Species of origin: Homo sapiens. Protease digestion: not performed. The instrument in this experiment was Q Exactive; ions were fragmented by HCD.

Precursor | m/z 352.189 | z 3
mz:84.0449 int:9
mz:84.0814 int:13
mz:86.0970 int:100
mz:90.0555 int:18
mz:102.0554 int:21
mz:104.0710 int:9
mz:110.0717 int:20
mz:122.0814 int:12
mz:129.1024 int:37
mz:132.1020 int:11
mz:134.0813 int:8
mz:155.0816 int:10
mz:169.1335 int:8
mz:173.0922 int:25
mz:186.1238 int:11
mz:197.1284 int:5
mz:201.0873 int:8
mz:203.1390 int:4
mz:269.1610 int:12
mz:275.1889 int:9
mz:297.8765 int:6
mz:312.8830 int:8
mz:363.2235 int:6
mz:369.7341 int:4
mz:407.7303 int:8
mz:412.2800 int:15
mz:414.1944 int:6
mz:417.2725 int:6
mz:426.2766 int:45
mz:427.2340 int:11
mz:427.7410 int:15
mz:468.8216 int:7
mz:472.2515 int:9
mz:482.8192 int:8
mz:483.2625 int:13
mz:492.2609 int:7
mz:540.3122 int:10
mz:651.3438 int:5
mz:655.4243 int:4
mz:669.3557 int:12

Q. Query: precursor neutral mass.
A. A neutral mass of 1053.545 Da follows from (m/z − 1.00728) × 3.

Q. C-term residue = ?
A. Leucine or isoleucine, i.e. L/I.

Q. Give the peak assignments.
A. 86.0970 is imm. L/I, 173.0922 is a2, 102.0554 is imm. E, 110.0717 is imm. H, 427.7410 is y8^2+, 84.0814 is imm. K-17, 669.3557 is y6, 269.1610 is y2, 427.2340 is y4, 186.1238 is internal-GK, 132.1020 is y1, 540.3122 is y5, 84.0449 is imm. E-18, 201.0873 is b2, 492.2609 is y9^2+, 651.3438 is y6-18

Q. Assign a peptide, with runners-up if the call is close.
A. AEGKELGTHL (99%)